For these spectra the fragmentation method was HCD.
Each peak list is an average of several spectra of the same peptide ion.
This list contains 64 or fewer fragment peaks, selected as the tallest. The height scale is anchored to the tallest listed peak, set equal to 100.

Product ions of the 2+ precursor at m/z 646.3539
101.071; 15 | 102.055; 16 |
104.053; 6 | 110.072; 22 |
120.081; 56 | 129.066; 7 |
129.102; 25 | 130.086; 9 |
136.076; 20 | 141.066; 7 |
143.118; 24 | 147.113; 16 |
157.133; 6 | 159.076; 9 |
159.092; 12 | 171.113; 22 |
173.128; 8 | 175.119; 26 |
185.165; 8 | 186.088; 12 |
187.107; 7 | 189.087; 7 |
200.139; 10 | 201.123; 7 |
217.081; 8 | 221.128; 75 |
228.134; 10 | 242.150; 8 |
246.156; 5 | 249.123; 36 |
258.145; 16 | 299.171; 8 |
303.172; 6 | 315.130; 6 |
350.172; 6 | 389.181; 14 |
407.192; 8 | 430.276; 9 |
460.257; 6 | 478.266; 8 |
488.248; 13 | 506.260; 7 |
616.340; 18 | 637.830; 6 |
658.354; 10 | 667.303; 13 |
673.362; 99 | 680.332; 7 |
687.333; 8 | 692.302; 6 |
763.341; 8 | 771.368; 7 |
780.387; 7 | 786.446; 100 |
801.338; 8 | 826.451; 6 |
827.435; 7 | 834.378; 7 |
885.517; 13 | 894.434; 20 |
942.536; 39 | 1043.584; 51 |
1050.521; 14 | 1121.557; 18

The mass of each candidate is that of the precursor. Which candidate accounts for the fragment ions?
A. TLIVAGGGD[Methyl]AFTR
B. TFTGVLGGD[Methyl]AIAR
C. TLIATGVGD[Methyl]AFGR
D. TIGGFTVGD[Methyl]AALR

B

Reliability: almost certain
Marked peaks: y8+ at 786.446, y7+ at 673.362, a2+ at 221.128, immonium F at 120.081, y11+ at 1043.584, y10+ at 942.536, b2+ at 249.123, y1+ at 175.119, int(LG-CO) at 143.118, int(LG) at 171.113, y6+ at 616.340, int(TGV) at 258.145, b4-H2O+ at 389.181, y9+ at 885.517, b5-H2O+ at 488.248, b7-H2O+ at 658.354, int(LGG) at 228.134, y4+ at 430.276, int(TG) at 159.076, a5+ at 478.266, b4+ at 407.192, b5+ at 506.260, int(TG-H2O) at 141.066, b3+ at 350.172, int(GGD[Methyl]A) at 315.130, y2+ at 246.156